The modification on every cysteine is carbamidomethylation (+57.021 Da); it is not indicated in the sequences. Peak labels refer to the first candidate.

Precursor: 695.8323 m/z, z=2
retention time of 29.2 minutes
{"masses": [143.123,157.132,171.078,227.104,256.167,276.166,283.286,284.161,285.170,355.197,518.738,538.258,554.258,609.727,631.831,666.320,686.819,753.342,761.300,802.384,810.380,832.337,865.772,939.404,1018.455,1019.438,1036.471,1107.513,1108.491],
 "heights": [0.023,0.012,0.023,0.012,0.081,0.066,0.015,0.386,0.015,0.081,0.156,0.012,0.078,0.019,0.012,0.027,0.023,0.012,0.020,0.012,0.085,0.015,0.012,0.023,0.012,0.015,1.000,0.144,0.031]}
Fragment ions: y2 +TR 276.166, y4 +FD 538.258, y5 +Q 666.320, y6 +S 753.342, y7 +G 810.380, y8 +E 939.404, y9 +P 1036.471, y9++ 518.738, y10 +A 1107.513, y10++ 554.258, b2 +(+42.01)-AG 171.078, b3 +L 284.161, b4 +A 355.197, y9-H2O 1018.455, y9-NH3 1019.438, a3 256.167, prec-H2O++ 686.819, internal PE 227.104
Peptide call: (+42.01)-AGLAPEGSQFDTR
Confidence: very strong
PTMs: acetylation on the N-terminus | Calculated mass: 1389.6525 Da | Explained intensity: 92% | Protein's organism: Actinidia chinensis | Order taken from the database: A1-G2, F10-D11, T12-R13

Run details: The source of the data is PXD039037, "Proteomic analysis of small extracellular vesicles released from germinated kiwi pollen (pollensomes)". Organism: Actinidia chinensis. Recorded for this sample: material: extracellular vesicles from pollen; treatment: germinated pollen; medium: germination medium (10% sucrose, boric acid, calcium nitrate). Cleaved with trypsin. Mass spectrometer used: TripleTOF 6600.